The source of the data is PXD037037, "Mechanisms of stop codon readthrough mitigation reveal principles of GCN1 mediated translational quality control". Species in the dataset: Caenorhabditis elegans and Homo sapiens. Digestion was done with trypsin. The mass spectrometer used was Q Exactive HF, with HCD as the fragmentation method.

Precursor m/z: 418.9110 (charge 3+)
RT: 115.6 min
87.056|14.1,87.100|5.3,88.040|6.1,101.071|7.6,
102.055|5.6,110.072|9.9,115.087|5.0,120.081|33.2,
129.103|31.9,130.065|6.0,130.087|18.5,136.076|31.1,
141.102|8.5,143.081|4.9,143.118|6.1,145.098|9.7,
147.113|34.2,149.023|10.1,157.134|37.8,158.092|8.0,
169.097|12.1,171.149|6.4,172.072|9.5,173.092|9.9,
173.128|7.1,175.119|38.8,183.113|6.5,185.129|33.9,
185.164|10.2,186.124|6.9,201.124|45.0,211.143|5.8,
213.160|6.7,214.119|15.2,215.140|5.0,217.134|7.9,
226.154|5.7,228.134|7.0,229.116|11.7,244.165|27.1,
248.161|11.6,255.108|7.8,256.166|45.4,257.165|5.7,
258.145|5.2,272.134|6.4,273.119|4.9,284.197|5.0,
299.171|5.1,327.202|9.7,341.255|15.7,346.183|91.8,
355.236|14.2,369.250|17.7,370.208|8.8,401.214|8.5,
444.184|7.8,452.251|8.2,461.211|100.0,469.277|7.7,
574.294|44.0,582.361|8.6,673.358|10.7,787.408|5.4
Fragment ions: 87.056 = Imm-N; 88.040 = Imm-D; 115.087 = int AA-CO; 143.081 = int AA; 157.134 = a2; 158.092 = y1-NH3; 172.072 = int GN; 175.119 = y1; 185.129 = b2; 185.164 = int IV-CO; 186.124 = int VN-CO; 201.124 = int ID-CO; 213.160 = int IV; 214.119 = int VN; 229.116 = int ID; 256.166 = b3; 272.134 = y2-NH3; 284.197 = int AIV; 327.202 = int IVN; 341.255 = a4; 346.183 = y3; 355.236 = int AAIV; 369.250 = b4; 444.184 = y4-NH3; 461.211 = y4; 574.294 = y5; 582.361 = b6; 673.358 = y6; 787.408 = y7
Best match: LAAIVNVIDGNR
Assignment confidence: 99%
Lower-ranked matches: none
PTMs: none
Molecular formula: C54H95N17O17
Theoretical neutral mass: 1253.7092 Da
Mass error: +1.6 ppm
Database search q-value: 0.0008
Protein match: Large ribosomal subunit protein eL14 (rpl-14, Q9XVE9)
Residues: 24-35
Protein's organism: Caenorhabditis elegans
Precursor neutral mass: 1253.711 Da